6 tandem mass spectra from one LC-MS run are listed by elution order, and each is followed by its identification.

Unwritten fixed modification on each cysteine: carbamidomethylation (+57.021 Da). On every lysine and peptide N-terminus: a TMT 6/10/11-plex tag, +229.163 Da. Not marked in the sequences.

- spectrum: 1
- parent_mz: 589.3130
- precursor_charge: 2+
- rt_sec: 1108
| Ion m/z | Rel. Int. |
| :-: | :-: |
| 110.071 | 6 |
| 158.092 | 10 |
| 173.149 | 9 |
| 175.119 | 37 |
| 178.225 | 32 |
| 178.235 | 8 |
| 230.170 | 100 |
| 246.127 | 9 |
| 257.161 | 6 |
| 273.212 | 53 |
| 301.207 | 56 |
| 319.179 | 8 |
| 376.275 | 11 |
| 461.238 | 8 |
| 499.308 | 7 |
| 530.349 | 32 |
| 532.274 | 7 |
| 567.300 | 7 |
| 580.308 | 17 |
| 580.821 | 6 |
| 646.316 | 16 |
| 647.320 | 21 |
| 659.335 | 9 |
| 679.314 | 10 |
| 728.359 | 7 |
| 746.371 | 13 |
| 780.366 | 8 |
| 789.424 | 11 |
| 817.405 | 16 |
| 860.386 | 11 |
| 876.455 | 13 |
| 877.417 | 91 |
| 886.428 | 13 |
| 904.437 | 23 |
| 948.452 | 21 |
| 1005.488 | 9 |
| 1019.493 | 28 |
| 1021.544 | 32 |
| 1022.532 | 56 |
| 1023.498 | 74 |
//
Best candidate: APTCSASVR - 0.99
Formula: C45[13C]4H85N14[15N]O16S | Precursor mass error: -0.8 ppm | Matched intensity: 53%
What each peak is:
mz,ion
230.170,tag ion
877.417,y_8
301.207,b_1
273.212,a_1
175.119,y_1
904.437,b_7
580.308,prec-H2O^2
817.405,b_6
886.428,b_7-H2O
746.371,b_5
860.386,y_8-NH3
158.092,y_1-NH3
679.314,y_6
659.335,b_4
780.366,y_7
499.308,b_3
728.359,b_5-H2O
257.161,y_2-NH3

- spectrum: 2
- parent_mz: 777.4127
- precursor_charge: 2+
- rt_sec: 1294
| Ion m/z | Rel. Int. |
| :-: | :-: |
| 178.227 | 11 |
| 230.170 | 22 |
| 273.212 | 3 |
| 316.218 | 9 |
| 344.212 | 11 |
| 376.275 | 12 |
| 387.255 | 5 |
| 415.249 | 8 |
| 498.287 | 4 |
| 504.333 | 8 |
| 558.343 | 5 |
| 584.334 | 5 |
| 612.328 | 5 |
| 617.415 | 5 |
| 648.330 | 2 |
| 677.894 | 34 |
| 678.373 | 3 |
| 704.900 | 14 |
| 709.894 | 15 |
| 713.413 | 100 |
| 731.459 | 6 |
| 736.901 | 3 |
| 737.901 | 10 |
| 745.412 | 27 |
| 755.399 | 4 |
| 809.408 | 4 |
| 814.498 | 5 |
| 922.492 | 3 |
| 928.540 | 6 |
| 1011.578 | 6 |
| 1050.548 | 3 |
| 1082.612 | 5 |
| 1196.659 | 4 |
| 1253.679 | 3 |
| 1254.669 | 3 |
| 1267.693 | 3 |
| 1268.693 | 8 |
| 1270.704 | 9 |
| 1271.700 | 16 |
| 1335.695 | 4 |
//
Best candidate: NAM[+15.9949]NM[+15.9949]NLQK - 0.99
Formula: C58[13C]8H114N16[15N]2O20S2 | Precursor mass error: +0.1 ppm | Matched intensity: 32%
What each peak is:
mz,ion
745.412,prec-CH4SO^2
230.170,tag ion
376.275,y_1
344.212,b_1
316.218,a_1
504.333,y_2
415.249,b_2
731.459,y_4
928.540,y_6-CH4SO
387.255,a_2
814.498,y_5-CH4SO
612.328,b_4-CH4SO
617.415,y_3
498.287,b_3-CH4SO

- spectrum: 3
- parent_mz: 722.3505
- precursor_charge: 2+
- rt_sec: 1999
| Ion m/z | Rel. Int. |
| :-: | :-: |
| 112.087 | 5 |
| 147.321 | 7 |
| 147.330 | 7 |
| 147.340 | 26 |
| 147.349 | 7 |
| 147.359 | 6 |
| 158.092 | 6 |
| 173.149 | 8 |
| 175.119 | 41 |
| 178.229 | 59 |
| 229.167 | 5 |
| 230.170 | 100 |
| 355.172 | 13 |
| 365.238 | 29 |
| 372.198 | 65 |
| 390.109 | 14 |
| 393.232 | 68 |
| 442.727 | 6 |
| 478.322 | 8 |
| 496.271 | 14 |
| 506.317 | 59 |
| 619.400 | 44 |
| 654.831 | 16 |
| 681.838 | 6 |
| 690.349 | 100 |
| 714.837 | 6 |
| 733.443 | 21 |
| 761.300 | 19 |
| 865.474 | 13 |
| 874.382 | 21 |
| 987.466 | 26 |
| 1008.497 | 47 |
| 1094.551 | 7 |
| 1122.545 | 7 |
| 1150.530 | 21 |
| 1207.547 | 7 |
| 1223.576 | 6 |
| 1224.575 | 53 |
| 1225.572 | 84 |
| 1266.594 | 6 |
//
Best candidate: YLLNCDNM[+15.9949]R - 0.99
Formula: C57[13C]4H99N16[15N]O19S2 | Precursor mass error: +1.1 ppm | Matched intensity: 65%
What each peak is:
mz,ion
230.170,tag ion
690.349,prec-CH4SO^2
393.232,b_1
372.198,y_3-CH4SO
506.317,b_2
1008.497,b_6
619.400,b_3
175.119,y_1
365.238,a_1
987.466,y_8-CH4SO
733.443,b_4
874.382,y_7-CH4SO
761.300,y_6-CH4SO
390.109,int. NCD
478.322,a_2
1094.551,a_7
1122.545,b_7
158.092,y_1-NH3
112.087,imm R-NH3

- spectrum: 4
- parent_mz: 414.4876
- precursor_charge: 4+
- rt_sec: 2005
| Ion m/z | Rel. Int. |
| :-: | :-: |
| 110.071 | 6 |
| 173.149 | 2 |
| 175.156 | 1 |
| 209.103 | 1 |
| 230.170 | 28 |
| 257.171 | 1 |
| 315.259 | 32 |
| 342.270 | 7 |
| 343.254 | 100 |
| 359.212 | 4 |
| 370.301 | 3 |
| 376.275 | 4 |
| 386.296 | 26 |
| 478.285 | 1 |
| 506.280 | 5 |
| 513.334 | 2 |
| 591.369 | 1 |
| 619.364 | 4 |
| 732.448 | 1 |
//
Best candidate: EFLIHASDHK - 0.90
Formula: C70[13C]8H121N17[15N]2O20 | Precursor mass error: -1.9 ppm | Matched intensity: 25%
What each peak is:
mz,ion
230.170,tag ion
110.071,imm H
506.280,b_2
359.212,b_1
619.364,b_3
376.275,y_1
513.334,y_2
478.285,a_2
257.171,y_2^2
732.448,b_4
591.369,a_3

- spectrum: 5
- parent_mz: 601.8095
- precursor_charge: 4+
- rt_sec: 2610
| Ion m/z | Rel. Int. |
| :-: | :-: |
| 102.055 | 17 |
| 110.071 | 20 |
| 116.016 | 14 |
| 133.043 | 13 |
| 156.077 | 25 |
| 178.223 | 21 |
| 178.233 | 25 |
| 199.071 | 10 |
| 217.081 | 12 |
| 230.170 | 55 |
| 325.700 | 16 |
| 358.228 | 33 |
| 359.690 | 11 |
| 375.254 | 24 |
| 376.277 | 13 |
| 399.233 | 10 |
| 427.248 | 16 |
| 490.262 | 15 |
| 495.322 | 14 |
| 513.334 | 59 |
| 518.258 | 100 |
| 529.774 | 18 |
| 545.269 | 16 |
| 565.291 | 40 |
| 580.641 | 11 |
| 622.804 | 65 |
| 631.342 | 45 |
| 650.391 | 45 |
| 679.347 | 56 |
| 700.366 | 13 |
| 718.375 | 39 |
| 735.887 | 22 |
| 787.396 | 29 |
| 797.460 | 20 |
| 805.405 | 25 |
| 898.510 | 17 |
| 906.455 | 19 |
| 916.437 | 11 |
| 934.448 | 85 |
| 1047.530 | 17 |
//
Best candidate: QCLSSELLDACTFHKH - 0.99
Formula: C98[13C]8H168N26[15N]2O31S2 | Precursor mass error: +0.3 ppm | Matched intensity: 86%
What each peak is:
mz,ion
518.258,b_2
934.448,b_6
622.804,y_8^2
513.334,y_2
679.347,y_9^2
230.170,tag ion
631.342,b_3
650.391,y_3
565.291,y_7^2
718.375,b_4
358.228,b_1
787.396,b_5-H2O
156.077,y_1
805.405,b_5
735.887,y_10^2
797.460,y_4
110.071,imm H
906.455,a_6
529.774,y_6^2
1047.530,b_7
898.510,y_5
102.055,imm E
325.700,y_3^2
490.262,a_2
495.322,y_2-H2O
700.366,b_4-H2O
133.043,imm C(cam)
217.081,int. SE
916.437,b_6-H2O
199.071,int. SE-H2O
399.233,y_4^2

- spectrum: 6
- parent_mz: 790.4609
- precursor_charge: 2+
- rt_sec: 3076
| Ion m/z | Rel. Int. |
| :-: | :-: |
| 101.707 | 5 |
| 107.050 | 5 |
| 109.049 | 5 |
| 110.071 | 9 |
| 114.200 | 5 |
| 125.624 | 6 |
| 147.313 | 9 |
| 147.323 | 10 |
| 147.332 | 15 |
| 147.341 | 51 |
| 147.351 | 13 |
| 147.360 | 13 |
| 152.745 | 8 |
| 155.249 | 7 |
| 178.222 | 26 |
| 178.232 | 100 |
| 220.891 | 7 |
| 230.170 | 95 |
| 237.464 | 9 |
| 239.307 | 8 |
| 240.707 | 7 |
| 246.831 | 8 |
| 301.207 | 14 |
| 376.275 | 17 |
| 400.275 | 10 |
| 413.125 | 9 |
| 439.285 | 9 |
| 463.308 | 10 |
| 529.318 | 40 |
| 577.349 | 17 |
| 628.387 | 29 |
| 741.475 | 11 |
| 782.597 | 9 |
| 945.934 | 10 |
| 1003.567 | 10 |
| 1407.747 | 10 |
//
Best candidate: AVEVLFDNSK - 0.99
Formula: C66[13C]8H120N14[15N]2O21 | Precursor mass error: +3.1 ppm | Matched intensity: 41%
What each peak is:
mz,ion
230.170,tag ion
529.318,b_3
628.387,b_4
376.275,y_1
577.349,y_3
301.207,b_1
741.475,b_5
400.275,b_2
463.308,y_2
1003.567,b_7

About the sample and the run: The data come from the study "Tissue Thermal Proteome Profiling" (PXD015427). Taxonomy: Rattus norvegicus. Digestion enzyme: trypsin. Mass spectrometer: Q Exactive. Fragmentation method: HCD.